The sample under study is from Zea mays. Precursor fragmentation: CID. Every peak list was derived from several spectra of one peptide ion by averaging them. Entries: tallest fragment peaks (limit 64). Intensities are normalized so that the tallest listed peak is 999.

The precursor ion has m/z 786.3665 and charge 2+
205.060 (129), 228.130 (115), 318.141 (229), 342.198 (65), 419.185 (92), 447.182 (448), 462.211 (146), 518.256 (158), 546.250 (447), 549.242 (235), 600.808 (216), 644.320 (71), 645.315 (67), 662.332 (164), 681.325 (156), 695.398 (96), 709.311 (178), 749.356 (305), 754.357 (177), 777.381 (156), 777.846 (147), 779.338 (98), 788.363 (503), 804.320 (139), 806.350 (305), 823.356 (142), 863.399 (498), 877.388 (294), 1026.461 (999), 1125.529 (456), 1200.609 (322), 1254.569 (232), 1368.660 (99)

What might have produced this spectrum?
1. GM[Oxidation]LEVYNSLSEEGK, probability 99%

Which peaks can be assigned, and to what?
1026.461  y9
863.399  y8
1125.529  y10
447.182  b4
546.250  b5
749.356  y7
549.242  y5
1254.569  y11
318.141  b3
709.311  b6
754.357  precursor-CH4SO^2+
662.332  y6
518.256  a5
681.325  a6
777.846  precursor-NH3^2+
462.211  y4
823.356  b7
205.060  b2
419.185  a4
644.320  y6-H2O
645.315  b6-CH4SO
342.198  LEV internal

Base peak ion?
Assignment for m/z 1026.461: y9, i.e. the last 9 residues (YNSLSEEGK), charge 1+.

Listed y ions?
y4, y5, y6, y7, y8, y9, y10 and y11.